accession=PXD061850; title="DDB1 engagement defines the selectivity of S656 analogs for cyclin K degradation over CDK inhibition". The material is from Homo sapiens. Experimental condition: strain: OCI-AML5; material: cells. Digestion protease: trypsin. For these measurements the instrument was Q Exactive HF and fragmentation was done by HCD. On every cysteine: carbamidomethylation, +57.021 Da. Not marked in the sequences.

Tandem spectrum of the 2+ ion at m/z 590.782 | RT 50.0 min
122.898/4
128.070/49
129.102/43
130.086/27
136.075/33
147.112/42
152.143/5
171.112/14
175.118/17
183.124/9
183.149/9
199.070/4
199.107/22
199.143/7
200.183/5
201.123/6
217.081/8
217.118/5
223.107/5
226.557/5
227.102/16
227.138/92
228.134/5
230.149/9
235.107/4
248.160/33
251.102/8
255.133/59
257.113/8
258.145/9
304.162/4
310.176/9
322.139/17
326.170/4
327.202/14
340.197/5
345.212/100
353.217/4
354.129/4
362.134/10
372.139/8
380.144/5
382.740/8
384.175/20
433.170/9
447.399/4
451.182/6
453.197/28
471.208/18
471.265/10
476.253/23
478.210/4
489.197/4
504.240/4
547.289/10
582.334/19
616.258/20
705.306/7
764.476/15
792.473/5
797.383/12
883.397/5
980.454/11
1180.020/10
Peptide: (+26)-VEESYAMPTK [highly likely]
PTMs: an acetaldehyde adduct on the N-terminus | Bonds covered: 8 of 9 | Observed mass: 1179.549 Da | Order not shown by the fragments: V1-E2
Ions assigned: y1 (147.112); y2 (248.160); y3 (345.212); y4 (476.253); y5 (547.289); y7 (797.383); b2 (255.133); b3 (384.175); b4 (471.208); b6 (705.306); y1-H2O (129.102); y1-NH3 (130.086); y2-H2O (230.149); y3-H2O (327.202); b4-H2O (453.197); b5-H2O (616.258); a2 (227.138); PT-CO internal (171.112); ES-H2O internal (199.070); PT internal (199.107); ES internal (217.081); SY-CO internal (223.107); YA internal (235.107); SY internal (251.102); SYA internal (322.139); ESY-H2O internal (362.134); ESY internal (380.144); ESYA internal (451.182); imm(Y) (136.075)